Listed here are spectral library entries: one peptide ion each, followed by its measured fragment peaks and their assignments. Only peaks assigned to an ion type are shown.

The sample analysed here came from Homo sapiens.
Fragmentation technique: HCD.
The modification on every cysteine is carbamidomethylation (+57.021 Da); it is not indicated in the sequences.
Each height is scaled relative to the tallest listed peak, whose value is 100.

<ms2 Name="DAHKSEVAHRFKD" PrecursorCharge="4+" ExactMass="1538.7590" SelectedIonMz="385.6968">
<mz_values>110.07 116.03 134.05 159.08 187.07 209.10 217.08 226.62 261.13 266.16 270.13 291.50 306.12 324.13 325.65 334.65 339.18 339.43 351.69 356.94 357.19 363.52 381.20 381.44 381.69 406.22 409.21 436.74 451.91 469.58 469.91 475.59 492.26 501.26 544.78 565.31 569.33 608.83 702.37 773.41</mz_values>
<intensity_values>12 1 11 31 11 5 3 2 1 2 4 1 1 6 3 1 21 13 7 63 45 3 45 83 50 10 1 23 100 15 16 32 7 7 11 5 4 7 6 3</intensity_values>
<ann>"imm(H)" "y1-H2O" "y1" "a2" "b2" "int(AH)" "int(SE)" "b4(2+)" "b5-H2O(2+)" "int(HK)" "b5(2+)" "y7(3+)" "b3-H2O" "b3" "b6-H2O(2+)" "b6(2+)" "y11(4+)" "y11(4+) M+1" "y5(2+)" "y12(4+)" "y12(4+) M+1" "y9(3+)" "precursor-H2O(4+)" "precursor-NH3(4+)" "precursor-NH3(4+) M+1" "y10(3+)" "y3" "y7(2+)" "y11(3+)" "b12(3+)" "b12(3+) M+1" "y12(3+)" "y8-H2O(2+)" "y8(2+)" "y9(2+)" "y4" "int(HRFK)" "y10(2+)" "y5" "y6"</ann>
</ms2>
Match confidence: secure, 99%

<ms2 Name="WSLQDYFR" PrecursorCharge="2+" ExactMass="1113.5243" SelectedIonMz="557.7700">
<mz_values>120.08 136.08 158.09 159.09 175.12 242.15 244.09 246.12 256.11 274.12 279.10 283.15 305.16 311.14 322.19 355.67 357.18 369.19 407.16 468.23 485.25 498.24 583.25 600.28 613.26 710.33 711.32 728.34 841.43 910.45 911.43 928.45</mz_values>
<intensity_values>14 4 7 100 41 3 4 7 13 15 2 3 11 3 20 4 2 10 2 7 83 2 3 54 3 11 30 64 69 7 7 74</intensity_values>
<ann>"imm(F)" "imm(Y)" "y1-NH3" "imm(W)" "y1" "int(LQ)" "int(QD)" "a2" "b2-H2O" "b2" "int(DY)" "int(YF-CO)" "y2-NH3" "int(YF)" "y2" "y5-H2O(2+)" "int(LQD)" "b3-H2O" "int(QDY)" "y3-NH3" "y3" "b4-NH3" "y4-NH3" "y4" "b5-NH3" "y5-H2O" "y5-NH3" "y5" "y6" "y7-H2O" "y7-NH3" "y7"</ann>
</ms2>
Match confidence: secure, 99%